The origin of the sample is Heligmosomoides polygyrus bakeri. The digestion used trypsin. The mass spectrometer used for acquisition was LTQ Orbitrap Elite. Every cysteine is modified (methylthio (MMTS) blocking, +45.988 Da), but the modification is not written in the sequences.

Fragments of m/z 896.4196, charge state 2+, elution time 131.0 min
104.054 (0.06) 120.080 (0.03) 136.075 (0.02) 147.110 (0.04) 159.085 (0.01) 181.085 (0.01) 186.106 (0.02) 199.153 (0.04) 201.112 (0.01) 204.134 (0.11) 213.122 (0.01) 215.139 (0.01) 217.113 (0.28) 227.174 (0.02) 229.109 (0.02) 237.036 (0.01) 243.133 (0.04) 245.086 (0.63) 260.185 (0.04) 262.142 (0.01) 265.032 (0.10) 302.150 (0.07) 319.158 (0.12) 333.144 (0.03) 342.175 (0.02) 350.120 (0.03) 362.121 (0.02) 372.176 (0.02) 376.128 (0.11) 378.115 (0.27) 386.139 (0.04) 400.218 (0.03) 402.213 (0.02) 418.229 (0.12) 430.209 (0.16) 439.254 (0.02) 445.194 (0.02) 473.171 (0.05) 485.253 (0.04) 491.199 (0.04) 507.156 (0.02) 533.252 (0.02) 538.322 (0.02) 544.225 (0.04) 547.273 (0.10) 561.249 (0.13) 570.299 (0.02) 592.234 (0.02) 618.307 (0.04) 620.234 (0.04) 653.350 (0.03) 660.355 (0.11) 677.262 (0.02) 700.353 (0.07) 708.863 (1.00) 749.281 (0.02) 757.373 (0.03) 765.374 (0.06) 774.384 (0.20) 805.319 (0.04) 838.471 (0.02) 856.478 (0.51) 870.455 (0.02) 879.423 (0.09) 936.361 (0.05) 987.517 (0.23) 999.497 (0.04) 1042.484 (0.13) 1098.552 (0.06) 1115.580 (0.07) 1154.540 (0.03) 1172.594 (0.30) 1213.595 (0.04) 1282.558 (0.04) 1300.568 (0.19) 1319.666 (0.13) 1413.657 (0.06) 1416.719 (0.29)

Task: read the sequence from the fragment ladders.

The 2+ precursor at m/z 896.4196 corresponds to a neutral mass of 1790.825 Da.

We read the y series from the C-terminus, starting from water plus a proton (19.018):
y1 147.110: +128.092 = K
y2 204.134: +57.024 = G
y3 319.158: +115.024 = D
y4 418.229: +99.071 = V
y5 547.273: +129.044 = E
y6 660.355: +113.082 = L/I
y8 856.478: +196.123 = a gap that could be P + V
y9 987.517: +131.039 = M
y10 1115.580: +128.063 = Q
y11 1172.594: +57.014 = G
y12 1319.666: +147.072 = F
y13 1416.719: +97.053 = P
From the final y ion to the whole peptide (MH+): 375.11 = an unresolved gap

Reading from the N-terminal end, the b series starts at a proton (1.007):
b ion 473.171: +472.164 = an unresolved gap
b ion 620.234: +147.063 = F
b ion 677.262: +57.028 = G
b ion 805.319: +128.057 = Q
b ion 936.361: +131.042 = M

So far the sequence reads {375.11}PFGQM{196.123}LEVDGK, with masses in place of the unread parts. Read L as L or I.

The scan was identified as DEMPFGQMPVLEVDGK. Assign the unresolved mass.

375.11 Da is DEM, whose residues add up to 375.110.
196.123 Da is PV, whose residues add up to 196.121.
The whole peptide comes to 1790.822 Da, against 1790.825 measured.

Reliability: secure, 99%
Identified fragments:
| m/z | ion |
|---|---|
| 104.05 | Imm-M |
| 120.08 | Imm-F |
| 147.11 | y1+ |
| 204.13 | y2+ |
| 215.14 | int LE-CO |
| 243.13 | int LE |
| 302.15 | int PFG |
| 319.16 | y3+ |
| 400.22 | y4-H2O+ |
| 418.23 | y4+ |
| 430.21 | int PFGQ |
| 439.25 | int PVLE |
| 473.17 | b4+ |
| 485.25 | y9-H2O++ |
| 538.32 | int PVLEV |
| 547.27 | y5+ |
| 561.25 | int PFGQM |
| 620.23 | b5+ |
| 653.35 | int PVLEVD |
| 660.36 | y6+ |
| 677.26 | b6+ |
| 700.35 | y13-NH3++ |
| 708.86 | y13++ |
| 765.37 | y14-H2O++ |
| 774.38 | y14++ |
| 805.32 | b7+ |
| 838.47 | y8-H2O+ |
| 856.48 | y8+ |
| 936.36 | b8+ |
| 987.52 | y9+ |
| 1098.55 | y10-NH3+ |
| 1115.58 | y10+ |
| 1172.59 | y11+ |
| 1319.67 | y12+ |
| 1416.72 | y13+ |
Looks chimeric with: CDLLEEYNFNEDLK/2 at m/z 895.88, with b2+ 265.03, b3+ 378.12, b4+ 491.20, y5+ 618.31, b6+ 749.28, y7+ 879.42, y8+ 1042.48, y10+ 1300.57, y11+ 1413.66